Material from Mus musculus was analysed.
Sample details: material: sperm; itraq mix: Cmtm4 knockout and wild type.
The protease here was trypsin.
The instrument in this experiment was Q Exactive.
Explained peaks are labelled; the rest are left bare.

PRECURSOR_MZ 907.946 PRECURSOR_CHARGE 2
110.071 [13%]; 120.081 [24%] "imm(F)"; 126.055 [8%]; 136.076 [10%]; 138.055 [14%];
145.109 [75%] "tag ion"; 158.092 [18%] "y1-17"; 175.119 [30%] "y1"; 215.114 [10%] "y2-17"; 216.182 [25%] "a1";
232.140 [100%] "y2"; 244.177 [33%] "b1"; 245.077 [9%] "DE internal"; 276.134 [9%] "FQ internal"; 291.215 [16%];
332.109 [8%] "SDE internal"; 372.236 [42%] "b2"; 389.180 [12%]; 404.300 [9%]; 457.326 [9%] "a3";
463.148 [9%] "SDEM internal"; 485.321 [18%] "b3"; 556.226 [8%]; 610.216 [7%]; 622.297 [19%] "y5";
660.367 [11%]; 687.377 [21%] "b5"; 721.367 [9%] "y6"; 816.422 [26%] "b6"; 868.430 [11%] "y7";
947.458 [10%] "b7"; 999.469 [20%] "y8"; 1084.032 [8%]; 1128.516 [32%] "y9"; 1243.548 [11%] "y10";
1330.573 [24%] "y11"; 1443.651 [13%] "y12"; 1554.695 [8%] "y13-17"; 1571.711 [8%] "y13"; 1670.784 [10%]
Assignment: [iTRAQ4plex]-VQLSDEMFVFQDGR, confident
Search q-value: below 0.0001 | Protein match: Protein chibby homolog 2 (Cby2, Q32MG2) | Position in protein: 120-133 | Precursor neutral mass: 1813.877 Da | Order not shown by the fragments: F10-D12